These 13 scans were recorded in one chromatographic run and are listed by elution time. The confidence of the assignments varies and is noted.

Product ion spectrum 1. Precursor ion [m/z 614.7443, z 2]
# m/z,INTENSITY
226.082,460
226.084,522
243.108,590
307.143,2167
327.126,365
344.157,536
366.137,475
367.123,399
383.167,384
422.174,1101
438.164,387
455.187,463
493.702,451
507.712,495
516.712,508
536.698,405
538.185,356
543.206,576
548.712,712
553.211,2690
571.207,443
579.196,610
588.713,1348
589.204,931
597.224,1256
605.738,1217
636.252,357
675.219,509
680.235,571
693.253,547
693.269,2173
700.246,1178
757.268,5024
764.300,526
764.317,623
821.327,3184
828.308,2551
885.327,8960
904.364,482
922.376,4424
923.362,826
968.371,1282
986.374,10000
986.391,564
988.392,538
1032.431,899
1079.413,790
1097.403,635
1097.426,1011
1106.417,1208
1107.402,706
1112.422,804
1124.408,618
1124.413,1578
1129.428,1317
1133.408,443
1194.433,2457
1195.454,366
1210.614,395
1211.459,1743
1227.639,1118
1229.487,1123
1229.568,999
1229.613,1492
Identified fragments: 307.143 (y2) | 422.174 (y3) | 553.211 (y4) | 700.246 (y5) | 757.268 (y6) | 828.308 (y7) | 885.327 (y8) | 986.374 (y9) | 243.108 (b2) | 344.157 (b3) | 636.252 (y5-CH4SO) | 693.269 (y6-CH4SO) | 821.327 (y8-CH4SO) | 922.376 (y9-CH4SO) | 968.371 (y9-H2O) | 1097.403 (y10-NH3) | 548.712 (y10-H2O^2) | 226.082 (b2-NH3) | 327.126 (b3-NH3) | 383.167 (b4-H2O) | 455.187 (b5-NH3) | 605.738 (prec-H2O^2)
Interpretation: NQTGAGM(ox)MDC(cam)K
Assignment confidence: fairly high, 95%
Precursor error: +4.7 ppm

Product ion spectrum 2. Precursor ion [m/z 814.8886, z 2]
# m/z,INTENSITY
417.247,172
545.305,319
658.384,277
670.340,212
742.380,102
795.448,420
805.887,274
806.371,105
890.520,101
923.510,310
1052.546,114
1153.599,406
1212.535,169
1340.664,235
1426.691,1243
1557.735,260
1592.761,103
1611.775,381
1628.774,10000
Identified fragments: 417.247 (y3) | 545.305 (y4) | 658.384 (y5) | 795.448 (y6) | 923.510 (y7) | 1052.546 (y8) | 1153.599 (y9) | 670.340 (y11^2) | 1426.691 (y12) | 1557.735 (y13) | 1212.535 (b11) | 805.887 (prec-H2O^2) | 806.371 (prec-NH3^2) | 1628.774 (prec)
Interpretation: AMSGETEQHLQLER
Assignment confidence: high, 99%
Precursor error: +0.1 ppm

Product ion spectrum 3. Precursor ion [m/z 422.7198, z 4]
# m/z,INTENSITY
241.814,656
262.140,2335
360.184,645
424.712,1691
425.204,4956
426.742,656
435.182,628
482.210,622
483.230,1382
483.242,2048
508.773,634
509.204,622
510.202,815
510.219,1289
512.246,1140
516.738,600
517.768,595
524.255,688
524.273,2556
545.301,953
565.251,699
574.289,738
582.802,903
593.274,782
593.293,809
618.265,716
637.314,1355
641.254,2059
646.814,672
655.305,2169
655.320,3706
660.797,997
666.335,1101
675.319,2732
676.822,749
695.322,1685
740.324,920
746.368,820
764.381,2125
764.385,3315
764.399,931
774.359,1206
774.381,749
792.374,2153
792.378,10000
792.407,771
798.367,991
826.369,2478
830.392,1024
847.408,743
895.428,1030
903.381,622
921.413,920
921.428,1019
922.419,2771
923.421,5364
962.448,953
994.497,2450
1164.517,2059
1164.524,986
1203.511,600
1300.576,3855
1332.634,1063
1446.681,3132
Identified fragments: 262.140 (y2) | 425.204 (y3) | 524.273 (y4) | 655.305 (y5) | 792.374 (y6) | 921.413 (y7) | 1164.517 (y9) | 646.814 (y10^2) | 675.319 (y11^2) | 1446.681 (y12) | 582.802 (b10^2) | 774.359 (y6-H2O) | 508.773 (b9-NH3^2) | 574.289 (b10-NH3^2) | 509.204 (int MVYD) | 655.320 (int PGKGWE)
Interpretation: KLPGKGWEHMVYDK
Assignment confidence: high, 99%
Precursor error: -3.0 ppm

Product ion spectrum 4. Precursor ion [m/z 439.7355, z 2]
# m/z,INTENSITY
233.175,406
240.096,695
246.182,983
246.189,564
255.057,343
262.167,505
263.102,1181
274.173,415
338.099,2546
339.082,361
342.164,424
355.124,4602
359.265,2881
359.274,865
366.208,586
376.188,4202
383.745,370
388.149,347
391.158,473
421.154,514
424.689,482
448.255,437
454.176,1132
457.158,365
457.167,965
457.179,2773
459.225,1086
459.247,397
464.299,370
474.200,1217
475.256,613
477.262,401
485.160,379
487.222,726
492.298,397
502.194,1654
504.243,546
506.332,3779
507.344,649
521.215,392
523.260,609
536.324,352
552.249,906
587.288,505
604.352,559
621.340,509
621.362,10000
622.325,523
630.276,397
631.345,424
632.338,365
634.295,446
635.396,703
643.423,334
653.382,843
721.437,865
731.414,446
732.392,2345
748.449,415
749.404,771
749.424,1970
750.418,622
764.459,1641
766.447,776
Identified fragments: 246.182 (y2) | 359.265 (y3) | 506.332 (y4) | 621.362 (y5) | 749.424 (y6) | 731.414 (y6-H2O) | 732.392 (y6-NH3) | 366.208 (y6-H2O^2) | 240.096 (b2-H2O) | 355.124 (b3-H2O) | 502.194 (b4-H2O) | 263.102 (int DF) | 376.188 (int DFL) | 475.256 (int DFLV) | 504.243 (int QDFL)
Interpretation: EQDFLVK
Assignment confidence: high, 99%
Precursor error: +2.2 ppm

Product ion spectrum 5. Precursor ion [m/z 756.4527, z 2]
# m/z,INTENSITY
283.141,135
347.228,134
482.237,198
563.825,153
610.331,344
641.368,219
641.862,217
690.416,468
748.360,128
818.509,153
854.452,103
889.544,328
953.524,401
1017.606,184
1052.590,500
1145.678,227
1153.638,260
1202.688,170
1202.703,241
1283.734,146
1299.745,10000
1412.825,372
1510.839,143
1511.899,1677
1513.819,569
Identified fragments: 347.228 (y3) | 690.416 (y6) | 818.509 (y7) | 889.544 (y8) | 1017.606 (y9) | 1145.678 (y10) | 1202.688 (y11) | 1299.745 (y12) | 1412.825 (y13) | 641.368 (y12-H2O^2) | 641.862 (y12-NH3^2) | 1511.899 (prec) | 283.141 (int PGQ) | 482.237 (int PGQQA) | 610.331 (int PGQQAK)
Interpretation: VIPGQQAKPFVVTK
Assignment confidence: high, 99%
Precursor error: +2.4 ppm

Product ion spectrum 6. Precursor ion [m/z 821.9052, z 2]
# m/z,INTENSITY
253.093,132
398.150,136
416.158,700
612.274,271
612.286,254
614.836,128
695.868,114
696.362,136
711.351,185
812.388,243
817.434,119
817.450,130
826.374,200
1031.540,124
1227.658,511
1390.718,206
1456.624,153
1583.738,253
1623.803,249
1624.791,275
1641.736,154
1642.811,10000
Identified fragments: 817.434 (y8) | 1031.540 (y10) | 1227.658 (y12) | 1390.718 (y13) | 695.868 (y13^2) | 253.093 (b2) | 416.158 (b3) | 612.274 (b5) | 711.351 (b6) | 826.374 (b7) | 398.150 (b3-H2O) | 1642.811 (prec)
Interpretation: HDYPVVDSEGNIIGK
Assignment confidence: fairly high, 90%
Precursor error: -2.4 ppm

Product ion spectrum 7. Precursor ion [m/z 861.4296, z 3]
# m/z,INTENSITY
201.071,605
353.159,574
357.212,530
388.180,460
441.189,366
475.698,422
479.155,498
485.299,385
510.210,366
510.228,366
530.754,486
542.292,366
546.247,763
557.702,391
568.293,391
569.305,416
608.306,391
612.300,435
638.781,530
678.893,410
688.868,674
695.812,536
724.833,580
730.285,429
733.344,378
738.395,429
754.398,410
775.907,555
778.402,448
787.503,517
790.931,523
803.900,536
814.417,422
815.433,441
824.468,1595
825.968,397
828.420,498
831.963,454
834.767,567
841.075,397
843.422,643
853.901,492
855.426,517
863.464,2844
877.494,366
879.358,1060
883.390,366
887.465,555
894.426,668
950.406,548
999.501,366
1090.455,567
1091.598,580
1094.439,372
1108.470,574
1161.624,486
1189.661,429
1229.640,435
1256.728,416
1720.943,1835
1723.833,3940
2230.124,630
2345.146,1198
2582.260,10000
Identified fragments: 778.402 (y6) | 877.494 (y7) | 1189.661 (y10) | 2230.124 (y20) | 353.159 (b3) | 879.358 (b7) | 950.406 (b8) | 475.698 (b8^2) | 1108.470 (b10) | 510.210 (b9-H2O^2) | 1090.455 (b10-H2O) | 894.426 (b17-NH3^2) | 855.426 (prec-H2O^3) | 2582.260 (prec)
Interpretation: THNSEYFASAVGEVNVVNLM(ox)KEK
Assignment confidence: fairly high, 90%
Precursor error: +7.2 ppm

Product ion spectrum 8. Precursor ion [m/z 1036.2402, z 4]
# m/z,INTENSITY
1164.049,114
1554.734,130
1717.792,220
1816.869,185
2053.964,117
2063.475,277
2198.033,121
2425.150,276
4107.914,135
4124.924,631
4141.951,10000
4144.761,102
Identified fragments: 2053.964 (y17) | 2198.033 (y19) | 2425.150 (y21) | 1554.734 (b14) | 1717.792 (b15) | 1816.869 (b16) | 4141.951 (prec)
Interpretation: EGVIRPVGM(ox)EQNNNYVQSGTGYYSYYFPTHDIGITR
Assignment confidence: low, 60%
Close rivals: none of these (low, 40%)

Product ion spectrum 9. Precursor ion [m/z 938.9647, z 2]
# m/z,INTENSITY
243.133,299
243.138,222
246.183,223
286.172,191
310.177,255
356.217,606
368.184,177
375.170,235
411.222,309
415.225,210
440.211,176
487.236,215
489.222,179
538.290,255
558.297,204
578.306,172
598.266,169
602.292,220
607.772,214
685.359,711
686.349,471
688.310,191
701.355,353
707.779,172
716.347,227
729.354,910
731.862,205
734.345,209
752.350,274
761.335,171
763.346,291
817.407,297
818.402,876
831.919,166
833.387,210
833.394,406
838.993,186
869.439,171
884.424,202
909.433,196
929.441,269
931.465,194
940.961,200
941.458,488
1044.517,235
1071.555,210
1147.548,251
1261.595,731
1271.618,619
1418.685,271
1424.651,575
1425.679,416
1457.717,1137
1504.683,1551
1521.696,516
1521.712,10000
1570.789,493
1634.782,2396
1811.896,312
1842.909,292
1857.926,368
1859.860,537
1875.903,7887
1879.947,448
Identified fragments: 310.177 (y2) | 411.222 (y3) | 558.297 (y4) | 686.349 (y5) | 833.387 (y6) | 1147.548 (y9) | 1261.595 (y10) | 1424.651 (y11) | 1521.712 (y12) | 1634.782 (y13) | 243.133 (b2) | 356.217 (b3) | 817.407 (b7) | 931.465 (b8) | 1044.517 (b9) | 929.441 (y7-NH3) | 1504.683 (y12-NH3) | 752.350 (y12-H2O^2) | 1570.789 (y13-CH4SO) | 375.170 (int NLM(ox))
Interpretation: IELPYNSNLM(ox)QFTYK
Assignment confidence: high, 99%
Precursor error: +3.8 ppm

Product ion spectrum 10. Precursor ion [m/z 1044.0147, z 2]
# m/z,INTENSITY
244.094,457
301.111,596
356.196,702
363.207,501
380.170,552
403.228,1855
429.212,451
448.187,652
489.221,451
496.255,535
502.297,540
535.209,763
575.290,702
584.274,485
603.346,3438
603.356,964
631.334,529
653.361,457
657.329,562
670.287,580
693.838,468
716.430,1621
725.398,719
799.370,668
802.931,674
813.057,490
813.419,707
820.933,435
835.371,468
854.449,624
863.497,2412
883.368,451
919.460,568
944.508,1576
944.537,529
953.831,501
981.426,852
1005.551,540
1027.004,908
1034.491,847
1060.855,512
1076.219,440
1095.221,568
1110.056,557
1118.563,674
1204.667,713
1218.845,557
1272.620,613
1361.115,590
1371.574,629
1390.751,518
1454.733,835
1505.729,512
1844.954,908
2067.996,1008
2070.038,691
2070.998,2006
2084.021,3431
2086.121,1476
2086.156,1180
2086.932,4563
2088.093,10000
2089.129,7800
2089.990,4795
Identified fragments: 403.228 (y3) | 502.297 (y4) | 603.346 (y5) | 716.430 (y6) | 863.497 (y7) | 1204.667 (y10) | 244.094 (b2) | 301.111 (b3) | 448.187 (b4) | 535.209 (b5) | 883.368 (b8) | 1371.574 (b12)
Interpretation: NEGFSYGQNNIFITVQQK
Assignment confidence: high, 99%
Precursor error: +1.4 ppm

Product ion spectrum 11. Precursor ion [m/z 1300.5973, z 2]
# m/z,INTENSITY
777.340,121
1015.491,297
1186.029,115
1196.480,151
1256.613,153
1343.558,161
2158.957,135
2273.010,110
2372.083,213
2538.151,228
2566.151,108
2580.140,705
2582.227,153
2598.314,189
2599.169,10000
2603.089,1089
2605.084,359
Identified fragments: 1196.480 (y10) | 1343.558 (y11) | 2158.957 (y19) | 2273.010 (y20) | 2372.083 (y21) | 1015.491 (b10)
Interpretation: VEVNSGSGWVEIFSDDTNSSEWR
Assignment confidence: fairly high, 90%
Precursor error: +13.0 ppm

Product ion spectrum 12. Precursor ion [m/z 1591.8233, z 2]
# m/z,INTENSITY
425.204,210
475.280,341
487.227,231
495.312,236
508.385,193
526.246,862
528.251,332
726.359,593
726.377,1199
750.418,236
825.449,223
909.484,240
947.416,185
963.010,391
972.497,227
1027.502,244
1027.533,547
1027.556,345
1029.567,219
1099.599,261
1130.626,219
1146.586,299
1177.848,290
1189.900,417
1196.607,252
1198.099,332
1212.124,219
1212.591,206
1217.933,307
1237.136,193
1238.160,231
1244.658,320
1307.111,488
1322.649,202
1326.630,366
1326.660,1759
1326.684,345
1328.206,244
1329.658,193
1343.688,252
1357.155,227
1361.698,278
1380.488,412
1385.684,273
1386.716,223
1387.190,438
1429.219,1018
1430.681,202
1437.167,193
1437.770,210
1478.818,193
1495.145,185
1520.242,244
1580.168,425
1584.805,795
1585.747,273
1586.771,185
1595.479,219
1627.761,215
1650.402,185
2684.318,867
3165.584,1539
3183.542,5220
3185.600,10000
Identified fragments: 425.204 (y3) | 526.246 (y4) | 726.359 (y6) | 825.449 (y7) | 972.497 (y8) | 1326.660 (y12) | 1385.684 (y26^2) | 1429.219 (y27^2) | 1027.533 (b10) | 1212.591 (y11-NH3) | 909.484 (b9-NH3)
Interpretation: ILVSSPNTNTPITGTFNVPADAFVSLTDYK
Assignment confidence: fairly high, 90%
Precursor error: +4.3 ppm

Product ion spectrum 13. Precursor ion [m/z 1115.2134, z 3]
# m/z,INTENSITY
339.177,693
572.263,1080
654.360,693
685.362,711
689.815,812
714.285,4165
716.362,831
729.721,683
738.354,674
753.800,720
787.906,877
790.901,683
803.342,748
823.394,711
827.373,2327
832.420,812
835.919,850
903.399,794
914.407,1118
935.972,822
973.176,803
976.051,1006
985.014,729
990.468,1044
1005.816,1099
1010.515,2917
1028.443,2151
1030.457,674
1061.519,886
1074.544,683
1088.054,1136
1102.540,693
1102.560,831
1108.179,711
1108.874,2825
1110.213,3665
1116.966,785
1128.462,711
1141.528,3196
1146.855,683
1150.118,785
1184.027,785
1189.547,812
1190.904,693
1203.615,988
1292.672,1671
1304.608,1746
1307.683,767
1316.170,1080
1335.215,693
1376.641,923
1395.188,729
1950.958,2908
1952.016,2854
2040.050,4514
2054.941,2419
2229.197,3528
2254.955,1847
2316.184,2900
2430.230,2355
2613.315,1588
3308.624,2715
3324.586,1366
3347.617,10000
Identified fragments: 714.285 (y5) | 827.373 (y6) | 914.407 (y7) | 1028.443 (y8) | 1141.528 (y9) | 1304.608 (y10) | 832.420 (b8) | 790.901 (b15^2) | 985.014 (b19^2) | 2040.050 (b20) | 2316.184 (b22) | 2430.230 (b23) | 823.394 (y14-NH3^2) | 1292.672 (b12-NH3) | 1950.958 (b19-H2O) | 2613.315 (b25-NH3)
Interpretation: LTFNGDLAHLINSPSTTSVAYLNSLC(cam)TDYR
Assignment confidence: fairly high, 90%
Precursor error: -0.2 ppm

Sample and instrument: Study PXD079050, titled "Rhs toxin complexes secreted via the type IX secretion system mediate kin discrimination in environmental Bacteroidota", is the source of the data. The sample material stems from Chryseobacterium nematophagum. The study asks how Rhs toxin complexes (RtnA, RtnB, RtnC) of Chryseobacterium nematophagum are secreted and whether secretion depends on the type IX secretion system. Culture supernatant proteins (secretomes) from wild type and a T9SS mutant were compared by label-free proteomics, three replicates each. Peptides were generated by digestion with trypsin. The instrument was timsTOF HT.